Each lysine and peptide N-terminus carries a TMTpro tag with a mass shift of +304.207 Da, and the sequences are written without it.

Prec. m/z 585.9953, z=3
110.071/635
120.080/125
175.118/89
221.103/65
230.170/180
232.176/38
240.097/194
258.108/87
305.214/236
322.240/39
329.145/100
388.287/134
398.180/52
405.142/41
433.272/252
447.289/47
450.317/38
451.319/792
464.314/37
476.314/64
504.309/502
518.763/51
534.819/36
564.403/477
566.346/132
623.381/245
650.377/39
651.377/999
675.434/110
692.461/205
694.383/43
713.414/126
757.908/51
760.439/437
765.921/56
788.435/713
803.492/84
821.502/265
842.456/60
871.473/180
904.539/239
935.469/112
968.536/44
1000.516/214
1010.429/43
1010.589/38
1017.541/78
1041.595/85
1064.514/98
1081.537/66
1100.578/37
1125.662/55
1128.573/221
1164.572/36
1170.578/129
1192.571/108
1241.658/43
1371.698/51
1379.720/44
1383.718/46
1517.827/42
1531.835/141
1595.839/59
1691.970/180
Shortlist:
1. QAFHM[Oxidation]EQLK (very strong, 99%)
Modifications: oxidation on M5
Monoisotopic mass: 1754.9635 Da
Mass error: +0.3 ppm
Bond coverage: 8 of 8
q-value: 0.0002
Stretches of unproven order: none
Identified fragments: 110.07 Imm-H, 120.08 Imm-F, 240.10 internal-EQ-H2O, 258.11 internal-EQ, 305.21 tag ion, 405.14 internal-M[Oxidation]EQ, 433.27 b1, 451.32 y1, 476.31 a2, 504.31 b2, 564.40 y2, 623.38 a3, 651.38 b3, 675.43 y3-NH3, 692.46 y3, 760.44 a4, 788.44 b4, 803.49 y4-H2O, 821.50 y4, 871.47 b5-CH4SO, 904.54 y5-CH4SO, 935.47 b5, 968.54 y5, 1000.52 b6-CH4SO, 1041.60 y6-CH4SO, 1064.51 b6, 1128.57 b7-CH4SO, 1164.57 a7, 1192.57 b7, 1241.66 b8-CH4SO

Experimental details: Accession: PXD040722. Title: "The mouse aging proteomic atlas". The sample was obtained from Mus musculus. The proteins underwent trypsin digestion. The mass spectrometer used for acquisition was Orbitrap Fusion Lumos.